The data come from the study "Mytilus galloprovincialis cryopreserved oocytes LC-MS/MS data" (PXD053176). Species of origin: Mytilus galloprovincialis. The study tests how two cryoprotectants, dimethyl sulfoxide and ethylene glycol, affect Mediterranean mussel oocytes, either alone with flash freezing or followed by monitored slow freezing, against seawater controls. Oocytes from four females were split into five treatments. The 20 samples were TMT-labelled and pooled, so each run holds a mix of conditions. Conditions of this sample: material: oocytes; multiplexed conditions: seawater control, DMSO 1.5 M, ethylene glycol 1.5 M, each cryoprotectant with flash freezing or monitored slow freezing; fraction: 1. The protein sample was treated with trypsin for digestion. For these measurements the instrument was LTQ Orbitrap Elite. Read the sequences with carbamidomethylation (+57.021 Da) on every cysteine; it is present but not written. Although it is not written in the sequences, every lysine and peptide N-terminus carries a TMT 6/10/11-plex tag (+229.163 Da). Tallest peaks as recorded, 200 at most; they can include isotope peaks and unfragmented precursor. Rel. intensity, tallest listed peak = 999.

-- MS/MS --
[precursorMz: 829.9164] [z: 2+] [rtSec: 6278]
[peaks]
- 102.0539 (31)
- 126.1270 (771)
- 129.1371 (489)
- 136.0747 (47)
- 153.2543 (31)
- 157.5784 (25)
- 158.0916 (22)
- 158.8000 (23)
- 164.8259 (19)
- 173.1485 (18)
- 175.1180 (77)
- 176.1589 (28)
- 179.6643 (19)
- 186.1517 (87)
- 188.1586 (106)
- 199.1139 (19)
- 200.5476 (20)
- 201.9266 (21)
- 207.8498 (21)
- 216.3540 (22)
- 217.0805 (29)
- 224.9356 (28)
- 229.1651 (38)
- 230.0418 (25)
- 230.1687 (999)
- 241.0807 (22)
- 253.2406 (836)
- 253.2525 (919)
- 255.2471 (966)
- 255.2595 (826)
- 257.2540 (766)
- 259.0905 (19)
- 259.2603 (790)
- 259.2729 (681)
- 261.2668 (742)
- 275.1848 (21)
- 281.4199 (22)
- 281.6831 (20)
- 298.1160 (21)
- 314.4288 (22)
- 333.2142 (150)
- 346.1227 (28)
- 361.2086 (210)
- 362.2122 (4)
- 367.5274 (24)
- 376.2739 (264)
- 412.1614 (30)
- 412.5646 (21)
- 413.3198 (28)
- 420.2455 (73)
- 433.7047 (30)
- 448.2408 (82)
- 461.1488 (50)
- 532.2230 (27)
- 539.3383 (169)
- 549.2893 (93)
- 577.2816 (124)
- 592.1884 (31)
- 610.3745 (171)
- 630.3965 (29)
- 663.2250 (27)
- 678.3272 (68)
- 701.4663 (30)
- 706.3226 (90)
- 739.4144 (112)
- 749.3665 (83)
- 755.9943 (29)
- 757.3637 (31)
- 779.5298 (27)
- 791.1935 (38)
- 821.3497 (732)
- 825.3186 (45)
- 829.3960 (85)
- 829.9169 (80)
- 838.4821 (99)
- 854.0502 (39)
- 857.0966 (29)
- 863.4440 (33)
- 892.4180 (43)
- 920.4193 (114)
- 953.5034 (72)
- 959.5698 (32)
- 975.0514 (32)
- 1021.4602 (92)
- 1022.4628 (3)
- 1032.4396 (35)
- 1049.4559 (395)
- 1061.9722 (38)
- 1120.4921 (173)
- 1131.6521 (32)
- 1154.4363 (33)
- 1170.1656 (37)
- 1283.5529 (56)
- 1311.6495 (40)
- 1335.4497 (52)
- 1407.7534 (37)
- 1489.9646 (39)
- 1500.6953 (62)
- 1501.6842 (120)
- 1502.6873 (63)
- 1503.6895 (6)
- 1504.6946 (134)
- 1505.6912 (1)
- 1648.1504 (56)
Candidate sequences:
* MSEEDVEAYK (almost certain, 99%)
Mods: only the fixed ones | Chemical formula: C66[13C]8H117N13[15N]2O25S | Theoretical neutral mass: 1657.8275 Da | Precursor mass error: -5.6 ppm | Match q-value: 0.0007 | Measured neutral mass: 1657.818 Da | Order not fixed by the main ion series: none
Peak identities:
230.17 → tag ion
126.13 → tag reporter
821.35 → b5
129.14 → tag reporter
1049.46 → b7
376.27 → y1
361.21 → b1
1120.49 → b8
610.37 → y3
539.34 → y2
333.21 → a1
577.28 → b3
920.42 → b6
739.41 → y4
838.48 → y5
549.29 → a3
1021.46 → a7
706.32 → b4
448.24 → b2
829.92 → prec²⁺
420.25 → a2
953.50 → y6
678.33 → a4
1283.55 → b9
461.15 → int SEED
136.07 → Y immonium
892.42 → a6
102.05 → E immonium
346.12 → int SEE
362.21 → b1 M+1
1022.46 → a7 M+1